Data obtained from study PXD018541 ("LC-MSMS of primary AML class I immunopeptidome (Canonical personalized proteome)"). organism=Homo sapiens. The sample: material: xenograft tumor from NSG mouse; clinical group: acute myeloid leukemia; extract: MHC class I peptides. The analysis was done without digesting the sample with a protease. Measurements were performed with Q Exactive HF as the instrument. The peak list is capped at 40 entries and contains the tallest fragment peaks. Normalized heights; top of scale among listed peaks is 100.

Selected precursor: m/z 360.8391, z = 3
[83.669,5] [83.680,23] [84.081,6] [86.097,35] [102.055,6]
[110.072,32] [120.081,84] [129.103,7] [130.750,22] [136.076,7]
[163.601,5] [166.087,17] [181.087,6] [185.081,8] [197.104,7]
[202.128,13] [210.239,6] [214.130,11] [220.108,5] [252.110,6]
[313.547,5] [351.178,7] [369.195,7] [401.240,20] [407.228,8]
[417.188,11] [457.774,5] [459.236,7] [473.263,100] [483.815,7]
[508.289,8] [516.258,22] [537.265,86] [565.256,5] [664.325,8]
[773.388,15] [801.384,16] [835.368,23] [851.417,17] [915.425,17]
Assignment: GRM[Oxidation]GFVHNF [99%]
Chemical formula: C48H69N15O12S
Calculated monoisotopic mass: 1079.4971 Da
Share of listed intensity explained: 49%
Backbone bonds with an ion: 6 of 8
Fragment assignments: {"Imm-H": 110.072, "Imm-F": 120.081, "y1": 166.087, "b3 2+": 181.087, "b2-NH3": 197.104, "b2": 214.130, "int VHN": 351.178, "y3": 417.188, "y4": 516.258, "a5": 537.265, "b5": 565.256, "b6": 664.325, "a7": 773.388, "b7": 801.384, "b8": 915.425}